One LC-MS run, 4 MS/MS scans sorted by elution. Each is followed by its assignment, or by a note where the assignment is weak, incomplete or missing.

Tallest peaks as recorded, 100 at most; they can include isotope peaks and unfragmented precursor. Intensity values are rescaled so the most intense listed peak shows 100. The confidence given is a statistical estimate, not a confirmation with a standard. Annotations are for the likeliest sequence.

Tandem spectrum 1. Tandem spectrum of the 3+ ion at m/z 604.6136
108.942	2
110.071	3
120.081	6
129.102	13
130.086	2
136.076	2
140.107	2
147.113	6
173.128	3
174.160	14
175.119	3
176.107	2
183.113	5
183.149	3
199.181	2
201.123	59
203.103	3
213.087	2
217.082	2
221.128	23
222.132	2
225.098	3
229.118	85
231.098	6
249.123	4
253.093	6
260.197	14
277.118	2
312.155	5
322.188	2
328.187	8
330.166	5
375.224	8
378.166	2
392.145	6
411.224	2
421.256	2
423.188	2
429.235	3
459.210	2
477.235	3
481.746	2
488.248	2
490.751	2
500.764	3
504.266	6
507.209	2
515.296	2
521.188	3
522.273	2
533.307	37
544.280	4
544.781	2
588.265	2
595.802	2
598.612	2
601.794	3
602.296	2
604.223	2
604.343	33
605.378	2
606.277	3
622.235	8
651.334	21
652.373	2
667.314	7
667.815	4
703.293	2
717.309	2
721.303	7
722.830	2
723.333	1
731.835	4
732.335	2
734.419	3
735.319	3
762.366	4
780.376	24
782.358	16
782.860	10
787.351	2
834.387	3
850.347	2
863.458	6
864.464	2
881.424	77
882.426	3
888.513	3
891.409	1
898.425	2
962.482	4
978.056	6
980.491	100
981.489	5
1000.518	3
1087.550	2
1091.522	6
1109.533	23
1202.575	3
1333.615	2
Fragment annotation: y1 at 175.119 | y2 at 322.188 | y3 at 421.256 | y5 at 734.419 | y6 at 863.458 | y7 at 1000.518 | y7^2+ at 500.764 | y8 at 1087.550 | y8^2+ at 544.280 | y9 at 1202.575 | y9^2+ at 601.794 | y10 at 1333.615 | y10^2+ at 667.314 | y11^2+ at 731.835 | y12^2+ at 782.358 | b2 at 249.123 | y11-H2O^2+ at 722.830 | a2 at 221.128 | precursor-H2O^3+ at 598.612 | Imm-H at 110.071 | Imm-F at 120.081 | a2 isotope at 222.132 | y8^2+ isotope at 544.781 | y9^2+ isotope at 602.296 | y10^2+ isotope at 667.815 | y11-H2O^2+ isotope at 723.333 | y11^2+ isotope at 732.335 | y12^2+ isotope at 782.860 | y6 isotope at 864.464
Top candidate: TFTEMDSHEEK[Propionyl]VFR
P(correct): 0.35
Other contenders: another sequence or form (0.65)

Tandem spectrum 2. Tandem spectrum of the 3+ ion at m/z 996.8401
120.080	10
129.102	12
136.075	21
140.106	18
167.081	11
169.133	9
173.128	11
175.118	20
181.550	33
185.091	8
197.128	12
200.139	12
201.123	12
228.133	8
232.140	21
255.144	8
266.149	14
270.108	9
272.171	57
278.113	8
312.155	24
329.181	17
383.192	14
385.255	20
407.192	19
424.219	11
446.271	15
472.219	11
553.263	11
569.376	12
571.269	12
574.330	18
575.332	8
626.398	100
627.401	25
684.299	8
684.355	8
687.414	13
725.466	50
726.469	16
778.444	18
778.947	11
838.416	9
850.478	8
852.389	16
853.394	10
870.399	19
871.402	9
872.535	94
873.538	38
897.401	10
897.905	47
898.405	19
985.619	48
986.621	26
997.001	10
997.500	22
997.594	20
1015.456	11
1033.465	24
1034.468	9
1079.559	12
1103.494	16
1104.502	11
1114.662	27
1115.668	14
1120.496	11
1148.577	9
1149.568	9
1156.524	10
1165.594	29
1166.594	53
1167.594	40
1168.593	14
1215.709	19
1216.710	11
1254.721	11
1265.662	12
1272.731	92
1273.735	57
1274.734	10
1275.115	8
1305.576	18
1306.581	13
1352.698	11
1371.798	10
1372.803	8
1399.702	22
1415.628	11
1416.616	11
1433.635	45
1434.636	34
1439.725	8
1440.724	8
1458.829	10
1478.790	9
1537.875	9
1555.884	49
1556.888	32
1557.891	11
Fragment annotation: y1 at 175.118 | y2 at 272.171 | y3 at 385.255 | y4 at 569.376 | y5 at 626.398 | y6 at 725.466 | y7 at 872.535 | y8 at 985.619 | y9 at 1114.662 | y10 at 1215.709 | y11 at 1272.731 | y12 at 1371.798 | y13 at 1458.829 | y14 at 1555.884 | y14^2+ at 778.444 | b3 at 278.113 | b5 at 472.219 | b7 at 684.299 | b9 at 870.399 | b10 at 1033.465 | b11 at 1120.496 | b13 at 1305.576 | b14 at 1433.635 | y2-NH3 at 255.144 | y11-H2O at 1254.721 | y14-H2O at 1537.875 | b9-H2O at 852.389 | b10-H2O at 1015.456 | b14-H2O at 1415.628 | b14-NH3 at 1416.616 | internal-PS-H2O at 167.081 | internal-PS at 185.091 | internal-PPPD at 407.192 | internal-PSVGTE at 571.269 | Imm-F at 120.080 | Imm-Y at 136.075 | y5 isotope at 627.401 | y6 isotope at 726.469 | y14^2+ isotope at 778.947 | b9-H2O isotope at 853.394 | b9 isotope at 871.402 | y7 isotope at 873.538 | y8 isotope at 986.621 | b10 isotope at 1034.468 | y9 isotope at 1115.668 | y10 isotope at 1216.710 | y11 isotope at 1273.735 | y11 2nd isotope at 1274.734 | b13 isotope at 1306.581 | y12 isotope at 1372.803 | b14 isotope at 1434.636 | y14 isotope at 1556.888 | y14 2nd isotope at 1557.891
Top candidate: YGGPPPDSVYSGQQPSVGTEIFVGK[Propionyl]IPR
P(correct): 0.90
Elemental formula: C136H206N34O42; Error: -1.5 ppm; Bond coverage: 21 of 27; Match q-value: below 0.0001; Species: Homo sapiens

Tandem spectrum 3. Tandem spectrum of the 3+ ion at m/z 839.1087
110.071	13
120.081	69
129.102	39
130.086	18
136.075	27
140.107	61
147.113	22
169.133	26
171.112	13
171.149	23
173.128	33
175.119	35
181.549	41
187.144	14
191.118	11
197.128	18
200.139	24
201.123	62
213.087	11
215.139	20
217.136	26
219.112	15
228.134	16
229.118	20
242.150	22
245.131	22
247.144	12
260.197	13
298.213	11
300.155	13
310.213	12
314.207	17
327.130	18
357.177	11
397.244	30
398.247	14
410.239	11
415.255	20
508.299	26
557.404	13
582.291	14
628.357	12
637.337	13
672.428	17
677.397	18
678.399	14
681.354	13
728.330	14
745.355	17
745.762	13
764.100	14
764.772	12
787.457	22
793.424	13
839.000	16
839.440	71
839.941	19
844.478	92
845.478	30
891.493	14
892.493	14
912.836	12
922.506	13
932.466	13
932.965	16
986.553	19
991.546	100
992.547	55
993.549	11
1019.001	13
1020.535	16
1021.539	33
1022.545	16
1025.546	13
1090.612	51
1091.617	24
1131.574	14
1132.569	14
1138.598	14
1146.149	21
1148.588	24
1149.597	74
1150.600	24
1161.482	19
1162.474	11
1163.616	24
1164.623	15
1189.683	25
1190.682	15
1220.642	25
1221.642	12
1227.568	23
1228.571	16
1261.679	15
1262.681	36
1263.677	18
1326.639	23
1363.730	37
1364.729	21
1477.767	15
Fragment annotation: y1 at 147.113 | y2 at 260.197 | y3^2+ at 187.144 | y6 at 787.457 | y7 at 844.478 | y8 at 991.546 | y9 at 1090.612 | y10 at 1189.683 | b7 at 745.355 | b12 at 1227.568 | b13 at 1326.639 | y1-H2O at 129.102 | y1-NH3 at 130.086 | y22-H2O^2+ at 1220.642 | b7-NH3 at 728.330 | internal-VVV at 298.213 | internal-PDN at 327.130 | internal-NLE at 357.177 | internal-PDNVGV at 582.291 | Imm-F at 120.081 | y7 isotope at 845.478 | y8 isotope at 992.547 | y8 2nd isotope at 993.549 | y9 isotope at 1091.617 | y10 isotope at 1190.682 | b12 isotope at 1228.571
Top candidate: GMSLNLEPDNVGVVVFGNDK[Carbamidomethyl]LIK
P(correct): 0.65
Other contenders: GMSLNLEPDNVGVVVFGND[Carbamidomethyl]KLIK (0.10); another sequence or form (0.25)
Positional isomers that this scan does not fully resolve.

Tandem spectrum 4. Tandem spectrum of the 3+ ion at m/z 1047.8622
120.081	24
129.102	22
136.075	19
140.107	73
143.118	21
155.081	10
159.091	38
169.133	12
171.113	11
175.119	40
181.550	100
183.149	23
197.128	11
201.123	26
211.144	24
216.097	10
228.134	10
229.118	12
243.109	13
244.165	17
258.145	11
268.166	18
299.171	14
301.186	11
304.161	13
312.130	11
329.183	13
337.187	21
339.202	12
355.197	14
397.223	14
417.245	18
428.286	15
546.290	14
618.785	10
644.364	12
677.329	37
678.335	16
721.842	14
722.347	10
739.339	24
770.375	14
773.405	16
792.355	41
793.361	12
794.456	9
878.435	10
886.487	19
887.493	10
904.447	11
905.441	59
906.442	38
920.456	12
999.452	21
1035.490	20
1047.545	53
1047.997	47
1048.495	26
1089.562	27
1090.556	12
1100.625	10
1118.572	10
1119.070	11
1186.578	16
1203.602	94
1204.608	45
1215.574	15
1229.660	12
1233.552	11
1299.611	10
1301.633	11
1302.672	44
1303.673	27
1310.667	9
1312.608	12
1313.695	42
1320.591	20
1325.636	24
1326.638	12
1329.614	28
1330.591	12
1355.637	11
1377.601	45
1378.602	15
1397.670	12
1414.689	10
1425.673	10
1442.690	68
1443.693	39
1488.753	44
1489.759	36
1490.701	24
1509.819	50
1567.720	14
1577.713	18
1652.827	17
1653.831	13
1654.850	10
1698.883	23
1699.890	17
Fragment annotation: y1 at 175.119 | y2 at 304.161 | y3 at 417.245 | y4 at 546.290 | y5 at 677.329 | y6 at 792.355 | y7 at 905.441 | y8 at 1089.562 | y9 at 1203.602 | y10 at 1302.672 | y11 at 1488.753 | y13 at 1698.883 | b2 at 171.113 | b8 at 878.435 | b11 at 1215.574 | b12 at 1329.614 | b13 at 1442.690 | b13^2+ at 721.842 | b14^2+ at 770.375 | b15 at 1652.827 | b19^2+ at 1118.572 | y9-NH3 at 1186.578 | b13-NH3 at 1425.673 | a2 at 143.118 | a3 at 258.145 | a13 at 1414.689 | internal-PIW at 397.223 | internal-PIWVNK[Propionyl] at 794.456 | Imm-Y at 136.075 | Imm-W at 159.091 | y5 isotope at 678.335 | b13^2+ isotope at 722.347 | y6 isotope at 793.361 | y7 isotope at 906.442 | y8 isotope at 1090.556 | b19^2+ isotope at 1119.070 | y9 isotope at 1204.608 | y10 isotope at 1303.673 | b13 isotope at 1443.693 | y11 isotope at 1489.759 | b15 isotope at 1653.831 | y13 isotope at 1699.890
Top candidate: AVDDLNLHSYSNLPIWVNK[Propionyl]LDMEIER as its M+1 isotope
P(correct): 0.90
Elemental formula: C140H218N36O44S; Bond coverage: 17 of 25; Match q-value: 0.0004; Species: Homo sapiens

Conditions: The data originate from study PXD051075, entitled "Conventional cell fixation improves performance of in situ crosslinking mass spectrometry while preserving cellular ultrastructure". The study's record names Escherichia coli and Homo sapiens. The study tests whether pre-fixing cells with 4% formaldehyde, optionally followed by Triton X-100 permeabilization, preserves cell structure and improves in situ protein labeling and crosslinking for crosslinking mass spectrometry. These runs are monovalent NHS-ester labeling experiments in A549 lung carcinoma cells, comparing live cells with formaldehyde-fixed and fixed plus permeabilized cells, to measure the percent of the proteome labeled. Live, formaldehyde-fixed or fixed+permeabilized A549 cells labeled with 1 mM NHS ester for 30 min, Tris-quenched, formaldehyde reversed by boiling, SP3 cleanup, trypsin digest, C18 ZipTip; nanoLC C18 50 cm, Orbitrap Eclipse DDA stepped HCD. Sample conditions: strain: A549; material: cells; treatment: 4% formaldehyde fixation; dose: 1 mM labeling reagent; time: 30 min labeling; medium: Ham's F-12K with 10% FBS. Digestion enzyme: trypsin. The fragmentation method was HCD, and the measurements were made on Orbitrap Eclipse.